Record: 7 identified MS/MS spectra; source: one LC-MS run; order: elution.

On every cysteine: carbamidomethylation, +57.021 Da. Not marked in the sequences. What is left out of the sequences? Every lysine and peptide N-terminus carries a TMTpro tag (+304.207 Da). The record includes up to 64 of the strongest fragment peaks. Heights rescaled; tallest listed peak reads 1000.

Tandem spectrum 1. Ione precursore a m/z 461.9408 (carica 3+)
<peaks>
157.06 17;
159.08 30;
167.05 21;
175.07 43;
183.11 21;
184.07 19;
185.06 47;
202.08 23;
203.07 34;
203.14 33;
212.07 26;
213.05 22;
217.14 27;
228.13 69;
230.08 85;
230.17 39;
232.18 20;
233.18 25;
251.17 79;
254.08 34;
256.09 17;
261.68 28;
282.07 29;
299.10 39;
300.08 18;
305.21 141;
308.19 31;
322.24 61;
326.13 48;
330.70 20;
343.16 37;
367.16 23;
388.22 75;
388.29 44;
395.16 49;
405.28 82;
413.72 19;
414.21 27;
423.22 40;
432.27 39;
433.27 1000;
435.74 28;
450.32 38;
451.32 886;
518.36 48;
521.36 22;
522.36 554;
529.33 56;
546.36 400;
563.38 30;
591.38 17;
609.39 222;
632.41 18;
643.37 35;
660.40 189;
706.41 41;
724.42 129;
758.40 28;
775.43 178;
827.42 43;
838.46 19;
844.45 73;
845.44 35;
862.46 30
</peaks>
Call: QLNDSAK, high, 99%
Chemical formula: C47[13C]14H104N12[15N]4O19 | From protein: Guanine nucleotide-binding protein G(o) subunit alpha (Gnao1, P18872) | Protein positions: 148-154 | Species: Mus musculus | Measured neutral mass: 1382.801 Da | Order not fixed by the main ion series: none
Identified fragments:
433.27  b1
451.32  y1
522.36  y2
546.36  b2
609.39  y3
660.40  b3
775.43  b4
305.21  intact tag
724.42  y4
230.08  ND internal
405.28  a1
844.45  b5-H2O
228.13  LN internal
529.33  b2-NH3
518.36  a2
185.06  DS-H2O internal
175.07  DS-CO internal
706.41  y4-H2O
343.16  LND internal
643.37  b3-NH3
845.44  b5-NH3
203.07  DS internal
862.46  b5
159.08  SA internal
261.68  y2^2
758.40  b4-NH3
202.08  ND-CO internal
838.46  y5
632.41  a3
591.38  y3-H2O

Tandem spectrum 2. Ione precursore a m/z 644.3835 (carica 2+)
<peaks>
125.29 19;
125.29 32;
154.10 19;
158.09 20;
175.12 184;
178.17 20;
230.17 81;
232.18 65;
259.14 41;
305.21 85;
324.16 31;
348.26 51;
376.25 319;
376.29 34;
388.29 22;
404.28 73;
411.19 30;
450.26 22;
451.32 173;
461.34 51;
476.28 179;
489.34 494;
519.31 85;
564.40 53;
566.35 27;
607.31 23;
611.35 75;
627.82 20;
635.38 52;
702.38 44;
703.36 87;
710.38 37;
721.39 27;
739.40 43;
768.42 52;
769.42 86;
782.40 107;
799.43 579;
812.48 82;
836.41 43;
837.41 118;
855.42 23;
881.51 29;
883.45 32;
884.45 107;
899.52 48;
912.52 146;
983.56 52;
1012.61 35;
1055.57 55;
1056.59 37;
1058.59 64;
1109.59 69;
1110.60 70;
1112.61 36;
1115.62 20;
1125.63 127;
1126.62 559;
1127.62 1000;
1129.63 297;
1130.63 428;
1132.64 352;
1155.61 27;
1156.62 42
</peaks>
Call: AIPPESLTR, high, 99%
Chemical formula: C51[13C]7H99N13[15N]2O17 | From protein: MICOS complex subunit Mic60 (Immt, Q8CAQ8) | Protein positions: 614-622 | Species: Mus musculus | Measured neutral mass: 1286.752 Da | Order not fixed by the main ion series: P4-E5
Identified fragments:
799.43  y7
489.34  b2
376.25  b1
175.12  y1
476.28  y4
912.52  y8
782.40  y7-NH3
305.21  intact tag
812.48  b5
635.38  precursor-H2O^2
461.34  a2
348.26  a1
899.52  b6
702.38  y6
259.14  y2-NH3
1012.61  b7
324.16  PPE internal
411.19  PPES internal
881.51  b6-H2O
158.09  y1-NH3

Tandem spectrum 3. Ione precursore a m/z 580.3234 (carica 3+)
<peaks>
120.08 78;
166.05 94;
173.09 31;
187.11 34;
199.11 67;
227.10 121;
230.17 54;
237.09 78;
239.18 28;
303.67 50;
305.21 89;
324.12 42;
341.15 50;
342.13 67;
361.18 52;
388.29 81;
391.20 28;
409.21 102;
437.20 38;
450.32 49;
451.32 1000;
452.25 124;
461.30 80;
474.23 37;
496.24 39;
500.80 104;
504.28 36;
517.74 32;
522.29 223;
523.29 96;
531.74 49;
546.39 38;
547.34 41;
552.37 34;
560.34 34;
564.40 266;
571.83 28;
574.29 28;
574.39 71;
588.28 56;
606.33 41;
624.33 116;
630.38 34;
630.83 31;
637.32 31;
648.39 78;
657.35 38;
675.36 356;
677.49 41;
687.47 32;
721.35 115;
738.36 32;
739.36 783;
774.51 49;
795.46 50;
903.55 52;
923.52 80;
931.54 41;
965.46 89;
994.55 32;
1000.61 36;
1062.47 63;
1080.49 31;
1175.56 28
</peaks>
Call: M[Oxidation]ATDPEN[Ammonia-loss]IIK, fairly high, 90%
Chemical formula: C64[13C]14H129N13[15N]4O24S | From protein: Synaptophysin (Syp, Q62277) | Protein positions: 170-179 | Species: Mus musculus | Measured neutral mass: 1737.948 Da | Order not fixed by the main ion series: none
Identified fragments:
451.32  y1
739.36  b4
675.36  b4-CH4SO
564.40  y2
452.25  b1
227.10  PE internal
624.33  b3
721.35  b4-H2O
500.80  y6^2
523.29  b2
965.46  b6
305.21  intact tag
342.13  DPE internal
199.11  PE-CO internal
1062.47  b7
903.55  y5
774.51  y4
324.12  PEN[Ammonia-loss] internal
606.33  b3-H2O
677.49  y3
437.20  PEN[Ammonia-loss]I internal
546.39  y2-H2O
1000.61  y6
560.34  b3-CH4SO
173.09  AT internal
1175.56  b8

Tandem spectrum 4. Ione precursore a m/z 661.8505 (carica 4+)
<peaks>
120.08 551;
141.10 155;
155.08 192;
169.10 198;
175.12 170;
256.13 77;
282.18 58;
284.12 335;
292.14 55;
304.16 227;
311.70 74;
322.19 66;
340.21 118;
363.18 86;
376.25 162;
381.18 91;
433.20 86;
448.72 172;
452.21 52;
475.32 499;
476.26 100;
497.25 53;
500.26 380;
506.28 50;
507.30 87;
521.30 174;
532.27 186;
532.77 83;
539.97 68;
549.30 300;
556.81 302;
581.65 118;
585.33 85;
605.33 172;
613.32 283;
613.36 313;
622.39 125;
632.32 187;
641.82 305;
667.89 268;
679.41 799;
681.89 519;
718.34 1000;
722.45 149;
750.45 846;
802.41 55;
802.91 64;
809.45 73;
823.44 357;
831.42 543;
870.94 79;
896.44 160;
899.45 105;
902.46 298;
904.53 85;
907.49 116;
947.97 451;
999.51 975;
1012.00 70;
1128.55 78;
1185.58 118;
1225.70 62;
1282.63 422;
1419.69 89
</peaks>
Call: AVFGAPGHALHPGEPALGEVEER, high, 99%
Chemical formula: C112[13C]7H183N31[15N]2O35 | From protein: Microtubule-associated protein 1A (Map1a, Q9QYR6) | Protein positions: 956-978 | Species: Mus musculus | Measured neutral mass: 2643.373 Da | Order not fixed by the main ion series: G18-E19
Identified fragments:
718.34  y6
999.51  y9
750.45  b5
679.41  b4
120.08  imm. F
831.42  y7
681.89  b11^2
475.32  b2
947.97  y18^2
1282.63  y12
500.26  y9^2
823.44  b14^2
284.12  PGE internal
613.36  b10^2
641.82  y12^2
556.81  b9^2
549.30  b14^3
902.46  y8
613.32  PGHALH internal
304.16  y2
169.10  AP internal
155.08  PG internal
632.32  y18^3
532.27  y4
521.30  b8^2
605.33  b16^3
175.12  y1
376.25  b1
141.10  AP-CO internal
722.45  a5
622.39  b3
1185.58  y11
581.65  b15^3
907.49  b16^2
899.45  y17^2
476.26  PGHAL internal
381.18  PGEP internal
1419.69  y13
363.18  APGH internal
433.20  y3
904.53  b7
870.94  y16^2
1128.55  y10
1012.00  y20^2
322.19  HAL internal
802.91  y15^2 isotope
1225.70  b10
282.18  PAL internal
802.41  y15^2
292.14  PGH internal
452.21  PGEPA internal
506.28  b13^3

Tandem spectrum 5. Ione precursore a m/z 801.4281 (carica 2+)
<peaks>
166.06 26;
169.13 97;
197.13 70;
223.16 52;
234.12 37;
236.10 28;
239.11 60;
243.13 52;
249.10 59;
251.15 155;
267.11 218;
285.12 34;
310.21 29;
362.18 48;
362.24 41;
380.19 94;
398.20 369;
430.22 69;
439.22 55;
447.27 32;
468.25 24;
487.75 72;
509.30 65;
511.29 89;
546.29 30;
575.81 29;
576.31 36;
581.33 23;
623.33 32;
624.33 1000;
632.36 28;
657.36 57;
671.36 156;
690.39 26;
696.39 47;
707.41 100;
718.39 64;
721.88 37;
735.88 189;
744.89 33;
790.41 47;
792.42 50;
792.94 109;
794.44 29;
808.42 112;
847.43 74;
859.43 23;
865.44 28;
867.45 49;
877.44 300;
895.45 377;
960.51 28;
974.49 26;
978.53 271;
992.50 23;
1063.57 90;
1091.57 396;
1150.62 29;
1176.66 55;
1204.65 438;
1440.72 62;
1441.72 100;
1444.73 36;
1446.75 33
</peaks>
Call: GFDPSSPVLHEL, high, 99%
Chemical formula: C67[13C]7H113N15[15N]2O22 | From protein: Syntaxin-binding protein 1 (Stxbp1, O08599) | Protein positions: 236-247 | Species: Mus musculus | Measured neutral mass: 1600.842 Da | Order not fixed by the main ion series: P4-S5
Identified fragments:
624.33  b3
1204.65  b9
1091.57  b8
895.45  b6
398.20  y3
877.44  b6-H2O
978.53  y9
267.11  HE internal
735.88  b11^2
671.36  b10^2
251.15  LH internal
808.42  b5
707.41  y6
169.13  PV-CO internal
380.19  y3-H2O
1063.57  a8
511.29  y4
197.13  PV internal
509.30  b2
239.11  HE-CO internal
249.10  HE-H2O internal
1176.66  a9
223.16  LH-CO internal
243.13  y2-H2O
792.42  precursor-H2O^2
867.45  a6
790.41  b5-H2O
362.24  b1
576.31  PVLHE internal
447.27  PVLH internal
310.21  PVL internal
794.44  y7
960.51  y9-H2O
974.49  b7-H2O
468.25  PSSPV internal
581.33  PSSPVL internal
992.50  b7

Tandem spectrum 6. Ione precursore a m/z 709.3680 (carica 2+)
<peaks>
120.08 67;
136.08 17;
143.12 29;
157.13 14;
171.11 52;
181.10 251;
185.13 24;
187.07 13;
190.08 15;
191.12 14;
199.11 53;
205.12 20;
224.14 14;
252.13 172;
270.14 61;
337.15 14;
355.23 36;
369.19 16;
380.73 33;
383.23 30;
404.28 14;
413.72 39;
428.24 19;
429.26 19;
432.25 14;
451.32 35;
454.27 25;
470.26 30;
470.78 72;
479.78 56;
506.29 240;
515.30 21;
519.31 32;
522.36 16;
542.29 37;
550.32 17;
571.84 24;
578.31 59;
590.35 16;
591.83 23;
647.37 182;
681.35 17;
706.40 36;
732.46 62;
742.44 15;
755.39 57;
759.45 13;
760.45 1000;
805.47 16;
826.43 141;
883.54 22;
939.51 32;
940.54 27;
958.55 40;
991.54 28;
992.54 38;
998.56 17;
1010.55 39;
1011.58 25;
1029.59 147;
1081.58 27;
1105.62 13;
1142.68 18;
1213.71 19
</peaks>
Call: AYSEALAAFGN, fairly high, 90%
Chemical formula: C58[13C]7H97N13[15N]2O20 | Measured neutral mass: 1416.721 Da | Order not fixed by the main ion series: A1-E4, G10-N11
Identified fragments:
826.43  b5
120.08  imm. F
755.39  b4
1010.55  b7
992.54  b7-H2O
939.51  b6
1081.58  b8
136.08  imm. Y
190.08  y2
337.15  y3

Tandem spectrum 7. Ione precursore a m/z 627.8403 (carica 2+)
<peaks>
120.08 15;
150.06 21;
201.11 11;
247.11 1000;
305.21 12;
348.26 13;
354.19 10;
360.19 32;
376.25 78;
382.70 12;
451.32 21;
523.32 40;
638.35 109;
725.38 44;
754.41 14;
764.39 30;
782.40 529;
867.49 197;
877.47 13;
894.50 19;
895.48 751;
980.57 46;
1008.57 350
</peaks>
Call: AFDSGIIPM, high, 99%
Chemical formula: C51[13C]7H92N10[15N]2O16S | From protein: ATP-citrate synthase (Acly, Q91V92) | Protein positions: 939-947 | Species: Mus musculus | Measured neutral mass: 1253.666 Da | Order not fixed by the main ion series: none
Identified fragments:
247.11  y2
895.48  b6
782.40  b5
1008.57  b7
867.49  a6
638.35  b3
376.25  b1
980.57  a7
725.38  b4
523.32  b2
360.19  y3
764.39  b5-H2O
150.06  y1
120.08  imm. F
754.41  a5
348.26  a1
877.47  b6-H2O
305.21  intact tag

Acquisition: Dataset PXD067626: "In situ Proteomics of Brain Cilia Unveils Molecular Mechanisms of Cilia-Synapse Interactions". Sample species: Mus musculus. Recorded for this sample: extract: streptavidin-enriched biotinylated proteins; fraction: fraction 5. Digestion of the proteins employed trypsin. Peptide fragmentation: HCD.